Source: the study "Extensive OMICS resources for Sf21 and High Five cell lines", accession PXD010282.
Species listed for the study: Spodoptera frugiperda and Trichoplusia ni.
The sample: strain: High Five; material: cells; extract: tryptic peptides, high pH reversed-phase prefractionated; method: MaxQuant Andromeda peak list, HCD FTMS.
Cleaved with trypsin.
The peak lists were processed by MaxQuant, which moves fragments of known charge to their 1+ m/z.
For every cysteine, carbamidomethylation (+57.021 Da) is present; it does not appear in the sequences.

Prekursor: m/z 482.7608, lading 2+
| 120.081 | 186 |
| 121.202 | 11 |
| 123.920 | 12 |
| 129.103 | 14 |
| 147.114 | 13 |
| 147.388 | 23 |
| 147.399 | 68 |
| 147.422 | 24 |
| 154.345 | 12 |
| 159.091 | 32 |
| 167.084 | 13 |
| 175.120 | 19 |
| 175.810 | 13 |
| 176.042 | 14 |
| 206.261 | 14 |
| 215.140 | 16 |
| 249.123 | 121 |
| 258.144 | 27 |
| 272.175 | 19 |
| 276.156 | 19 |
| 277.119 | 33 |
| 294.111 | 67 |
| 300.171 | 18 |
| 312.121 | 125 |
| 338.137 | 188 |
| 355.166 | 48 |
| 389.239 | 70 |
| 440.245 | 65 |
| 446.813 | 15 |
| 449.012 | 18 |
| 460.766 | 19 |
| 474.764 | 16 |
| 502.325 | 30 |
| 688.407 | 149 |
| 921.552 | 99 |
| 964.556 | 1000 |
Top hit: FEWILEK
P(correct): 75%
Could also be: FEWLLEK (25%)
I/L variants: identical fragment masses.
Identified fragments, assuming the first: 120.081: imm F | 129.103: y1-H2O | 147.114: y1 | 159.091: imm W | 249.123: a2 | 258.144: y2-H2O | 276.156: y2 | 277.119: b2 | 389.239: y3 | 502.325: y4 | 688.407: y5